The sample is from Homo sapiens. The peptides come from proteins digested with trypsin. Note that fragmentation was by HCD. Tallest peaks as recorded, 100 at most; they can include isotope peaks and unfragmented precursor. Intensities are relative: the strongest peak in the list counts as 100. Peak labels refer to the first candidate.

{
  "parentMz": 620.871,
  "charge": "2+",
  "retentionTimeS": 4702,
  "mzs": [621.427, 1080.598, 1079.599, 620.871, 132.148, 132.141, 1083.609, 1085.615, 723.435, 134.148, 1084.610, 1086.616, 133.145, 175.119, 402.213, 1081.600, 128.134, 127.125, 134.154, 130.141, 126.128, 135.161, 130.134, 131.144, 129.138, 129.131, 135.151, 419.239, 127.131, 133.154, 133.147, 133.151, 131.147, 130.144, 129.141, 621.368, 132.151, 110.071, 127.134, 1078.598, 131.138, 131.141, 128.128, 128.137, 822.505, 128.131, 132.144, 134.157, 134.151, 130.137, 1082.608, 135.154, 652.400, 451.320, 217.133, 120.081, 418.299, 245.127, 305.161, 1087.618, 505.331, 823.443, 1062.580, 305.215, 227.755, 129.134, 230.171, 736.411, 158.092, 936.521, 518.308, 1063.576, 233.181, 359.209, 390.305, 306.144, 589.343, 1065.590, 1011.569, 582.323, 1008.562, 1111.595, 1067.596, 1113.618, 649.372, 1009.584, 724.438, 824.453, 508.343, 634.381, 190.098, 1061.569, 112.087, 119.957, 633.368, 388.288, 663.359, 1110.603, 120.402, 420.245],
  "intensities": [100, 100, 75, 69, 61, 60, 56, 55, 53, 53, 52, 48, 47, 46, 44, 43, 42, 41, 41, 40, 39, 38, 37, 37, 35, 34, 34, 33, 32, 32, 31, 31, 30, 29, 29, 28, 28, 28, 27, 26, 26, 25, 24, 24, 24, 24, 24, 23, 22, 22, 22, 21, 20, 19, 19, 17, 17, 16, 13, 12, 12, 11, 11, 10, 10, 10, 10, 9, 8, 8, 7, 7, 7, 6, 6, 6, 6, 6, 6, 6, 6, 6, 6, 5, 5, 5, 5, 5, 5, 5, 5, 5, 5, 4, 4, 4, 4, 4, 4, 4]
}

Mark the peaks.
175.119 (y1 +R), 419.239 (y3 +PF), 518.308 (y4 +V), 589.343 (y5 +A), 736.411 (y6 +F), 823.443 (y7 +S), 418.299 (b1 +[TMTpro]-L), 505.331 (b2 +S), 652.400 (b3 +F), 723.435 (b4 +A), 822.505 (b5 +V), 158.092 (y1-17), 305.161 (y2-17), 402.213 (y3-17), 634.381 (b3-18), 390.305 (a1), 620.871 (precursor(2+)), 306.144 (internal SFA), 112.087 (R-17 immonium), 120.081 (F immonium), 305.215 (whole tag), 126.128 (reporter), 127.125 (reporter), 127.131 (reporter), 127.134 (reporter), 128.128 (reporter), 128.131 (reporter), 128.134 (reporter), 128.137 (reporter), 129.131 (reporter), 129.134 (reporter), 129.138 (reporter), 129.141 (reporter), 130.134 (reporter), 130.137 (reporter), 130.141 (reporter), 130.144 (reporter), 131.138 (reporter), 131.141 (reporter), 131.144 (reporter), 131.147 (reporter), 132.141 (reporter), 132.144 (reporter), 132.148 (reporter), 132.151 (reporter), 133.145 (reporter), 133.147 (reporter), 133.151 (reporter), 133.154 (reporter), 134.148 (reporter), 134.151 (reporter), 134.154 (reporter), 134.157 (reporter), 135.151 (reporter), 135.154 (reporter), 135.161 (reporter), 420.245 (y3 iso1), 621.368 (precursor(2+) iso1), 724.438 (b4 iso1), 824.453 (y7 iso1)

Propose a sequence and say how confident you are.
{"[TMTpro]-LSFAVPFR": 0.99}